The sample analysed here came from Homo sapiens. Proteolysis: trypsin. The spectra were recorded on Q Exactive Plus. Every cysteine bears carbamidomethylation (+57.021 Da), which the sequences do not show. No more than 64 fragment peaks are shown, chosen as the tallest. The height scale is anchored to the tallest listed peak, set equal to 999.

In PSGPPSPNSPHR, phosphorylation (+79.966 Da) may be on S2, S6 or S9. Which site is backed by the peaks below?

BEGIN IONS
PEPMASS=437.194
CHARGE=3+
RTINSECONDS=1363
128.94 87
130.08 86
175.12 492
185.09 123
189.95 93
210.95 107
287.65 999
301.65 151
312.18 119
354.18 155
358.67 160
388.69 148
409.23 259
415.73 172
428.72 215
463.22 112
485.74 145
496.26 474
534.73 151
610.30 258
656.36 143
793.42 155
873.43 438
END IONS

Answer: S6 (PSGPPS[+79.9663]PNSPHR). Fits S6, not S9: y(6)++ at 354.18, y(4) at 496.26 and y(5) at 610.30. b(2) at 185.09 and y(9)++ at 534.73 can be matched with the modification on S6, but not with it on S2.

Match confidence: 99%
Peak assignments: 175.12 = y(1), 312.18 = y(2), 409.23 = y(3), 496.26 = y(4), 610.30 = y(5), 354.18 = y(6)++, 534.73 = y(9)++, 185.09 = b(2), 388.69 = y(7)-H3PO4++, 873.43 = y(8)-H3PO4, 485.74 = y(9)-H3PO4++